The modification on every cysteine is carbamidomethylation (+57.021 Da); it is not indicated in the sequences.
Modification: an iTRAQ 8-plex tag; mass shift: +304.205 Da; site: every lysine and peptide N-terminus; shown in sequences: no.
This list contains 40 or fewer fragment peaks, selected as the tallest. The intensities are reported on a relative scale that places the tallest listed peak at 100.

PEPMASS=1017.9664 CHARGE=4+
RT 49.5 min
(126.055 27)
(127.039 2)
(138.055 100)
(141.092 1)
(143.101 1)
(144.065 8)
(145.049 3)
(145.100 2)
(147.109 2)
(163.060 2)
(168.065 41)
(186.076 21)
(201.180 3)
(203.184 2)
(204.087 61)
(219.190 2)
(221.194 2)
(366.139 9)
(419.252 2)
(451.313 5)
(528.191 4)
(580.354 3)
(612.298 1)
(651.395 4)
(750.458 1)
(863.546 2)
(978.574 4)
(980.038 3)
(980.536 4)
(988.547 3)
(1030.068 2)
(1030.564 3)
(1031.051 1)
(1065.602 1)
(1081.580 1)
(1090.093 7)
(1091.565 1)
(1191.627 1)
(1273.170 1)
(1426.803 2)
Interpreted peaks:
- 138.055: oxonium HexNAc fragment
- 204.087: oxonium HexNAc
- 168.065: oxonium HexNAc-2H2O
- 186.076: oxonium HexNAc-H2O
- 366.139: oxonium HexHexNAc
- 144.065: oxonium HexNAc fragment
- 1090.093: Y1++
- 451.313: y1
- 651.395: y3
- 528.191: oxonium Hex2HexNAc
- 978.574: y6
- 580.354: y2
- 988.547: Y0++
- 863.546: y5
- 1426.803: y10
- 419.252: b1
- 750.458: y4
- 1065.602: y7
- 1191.627: Y2++
Proposed peptides:
1) NMTLFSDLVAEK with an N-glycan of about 2093 Da, composition not settled: 90%

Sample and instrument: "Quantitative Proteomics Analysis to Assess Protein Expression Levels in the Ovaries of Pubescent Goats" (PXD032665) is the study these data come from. This one is from Capra hircus. Sample details: strain: Anhui white goat; material: ovary; itraq mix: prepubertal and pubertal ovaries. Protein cleavage by trypsin. Tandem mass spectra were obtained on Q Exactive HF.